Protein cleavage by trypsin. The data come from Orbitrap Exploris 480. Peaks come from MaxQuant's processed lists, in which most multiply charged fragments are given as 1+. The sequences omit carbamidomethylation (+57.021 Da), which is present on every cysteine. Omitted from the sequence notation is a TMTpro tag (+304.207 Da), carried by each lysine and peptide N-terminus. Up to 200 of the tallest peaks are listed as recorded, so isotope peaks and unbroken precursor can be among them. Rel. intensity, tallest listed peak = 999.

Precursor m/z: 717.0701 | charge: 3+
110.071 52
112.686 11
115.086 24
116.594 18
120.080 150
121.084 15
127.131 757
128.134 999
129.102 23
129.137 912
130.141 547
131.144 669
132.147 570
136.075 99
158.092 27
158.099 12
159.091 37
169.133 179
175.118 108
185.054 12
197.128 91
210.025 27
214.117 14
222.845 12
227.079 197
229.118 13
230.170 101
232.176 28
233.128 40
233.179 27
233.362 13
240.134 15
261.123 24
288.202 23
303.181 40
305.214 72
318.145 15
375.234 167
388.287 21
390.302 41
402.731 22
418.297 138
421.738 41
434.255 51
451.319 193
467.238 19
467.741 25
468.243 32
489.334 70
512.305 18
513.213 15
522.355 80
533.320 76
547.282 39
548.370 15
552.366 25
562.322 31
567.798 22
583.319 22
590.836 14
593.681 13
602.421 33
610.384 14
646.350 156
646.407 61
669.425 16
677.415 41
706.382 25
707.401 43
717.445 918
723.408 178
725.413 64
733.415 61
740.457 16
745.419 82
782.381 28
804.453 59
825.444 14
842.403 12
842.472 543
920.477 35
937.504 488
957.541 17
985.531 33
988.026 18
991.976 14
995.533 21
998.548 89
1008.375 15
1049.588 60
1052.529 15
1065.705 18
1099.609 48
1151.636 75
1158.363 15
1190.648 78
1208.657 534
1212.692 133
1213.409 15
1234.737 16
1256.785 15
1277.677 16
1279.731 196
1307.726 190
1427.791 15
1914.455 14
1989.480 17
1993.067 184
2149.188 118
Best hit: RFDVDLTGVPVVGDSLR, confident, 99%
Calculated monoisotopic mass: 2148.1864 Da | Bonds covered: 12 of 16 | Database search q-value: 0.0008 | Measured neutral mass: 2148.188 Da
Matched peaks:
m/z 120.080: immonium F
m/z 121.084: immonium F isotope
m/z 127.131: reporter ion
m/z 128.134: reporter ion
m/z 129.137: reporter ion
m/z 130.141: reporter ion
m/z 131.144: reporter ion
m/z 132.147: reporter ion
m/z 158.092: y1-NH3
m/z 169.133: internal-VP-CO
m/z 175.118: y1
m/z 197.128: internal-VP
m/z 229.118: internal-DL
m/z 288.202: y2
m/z 305.214: cleaved tag
m/z 375.234: y3
m/z 421.738: y8++
m/z 468.243: internal-PVVGD
m/z 547.282: y5
m/z 646.350: y6
m/z 706.382: b3-NH3
m/z 723.408: b3
m/z 745.419: y7
m/z 825.444: y8-NH3
m/z 842.472: y8
m/z 920.477: b5-NH3
m/z 937.504: b5
m/z 1099.609: y11
m/z 1151.636: b7
m/z 1190.648: b8-H2O
m/z 1208.657: b8
m/z 1212.692: y12
m/z 1279.731: a9
m/z 1307.726: b9
m/z 2149.188: precursor